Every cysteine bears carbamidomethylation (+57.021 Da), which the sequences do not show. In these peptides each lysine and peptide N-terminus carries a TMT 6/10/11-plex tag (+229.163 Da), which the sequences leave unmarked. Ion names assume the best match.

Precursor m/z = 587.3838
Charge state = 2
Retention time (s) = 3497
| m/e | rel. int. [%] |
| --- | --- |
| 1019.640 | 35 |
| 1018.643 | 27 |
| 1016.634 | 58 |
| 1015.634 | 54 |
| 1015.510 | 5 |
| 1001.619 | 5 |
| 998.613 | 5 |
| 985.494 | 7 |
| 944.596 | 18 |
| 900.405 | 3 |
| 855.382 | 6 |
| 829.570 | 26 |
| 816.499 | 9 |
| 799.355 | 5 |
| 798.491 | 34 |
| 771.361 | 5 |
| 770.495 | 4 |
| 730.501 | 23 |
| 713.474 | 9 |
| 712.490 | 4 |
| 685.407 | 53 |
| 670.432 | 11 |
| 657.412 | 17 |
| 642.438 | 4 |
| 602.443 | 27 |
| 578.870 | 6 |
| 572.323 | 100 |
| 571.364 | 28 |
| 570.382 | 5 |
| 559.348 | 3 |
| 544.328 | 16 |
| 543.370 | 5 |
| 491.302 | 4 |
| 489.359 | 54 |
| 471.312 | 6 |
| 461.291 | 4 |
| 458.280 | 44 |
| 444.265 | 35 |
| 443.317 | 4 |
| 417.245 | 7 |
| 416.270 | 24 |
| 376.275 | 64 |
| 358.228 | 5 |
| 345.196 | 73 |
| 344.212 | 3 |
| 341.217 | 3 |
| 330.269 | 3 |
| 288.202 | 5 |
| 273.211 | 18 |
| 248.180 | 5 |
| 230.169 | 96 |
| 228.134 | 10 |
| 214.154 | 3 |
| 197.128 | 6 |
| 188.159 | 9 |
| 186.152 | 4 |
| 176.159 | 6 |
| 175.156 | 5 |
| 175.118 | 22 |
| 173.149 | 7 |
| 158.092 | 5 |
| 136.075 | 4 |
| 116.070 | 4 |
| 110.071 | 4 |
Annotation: 376.275 is y_1 +K | 491.302 is y_2 +D | 358.228 is b_2 +AG | 471.312 is b_3 +I | 570.382 is b_4 +V | 798.491 is b_6 +LD | 273.211 is a_1 | 443.317 is a_3 | 770.495 is a_6 | 578.870 is parent-NH3 2+ | 230.169 is cleaved tag
Possible identities:
1. AGIVLDK	moderate
Observed mass: 1172.753 Da

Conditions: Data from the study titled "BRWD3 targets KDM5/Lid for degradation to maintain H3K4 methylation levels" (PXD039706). Sample species: Drosophila melanogaster. The study asks how the Cul4-DDB1 substrate receptor BRWD3 controls H3K4 methylation in Drosophila. Anti-HA immunoprecipitates from embryos expressing BRWD3-HA and from Oregon-R control embryos (three biological replicates each) were TMT-labelled, pooled and analysed together to find BRWD3 interactors. Sample details: material: embryos; time: 18-24 h after egg laying; extract: anti-HA immunoprecipitation; mixed conditions: BRWD3-HA IP and Oregon-R control IP, 3 replicates each. Protein digestion was performed with trypsin. Acquired on Orbitrap Fusion with HCD.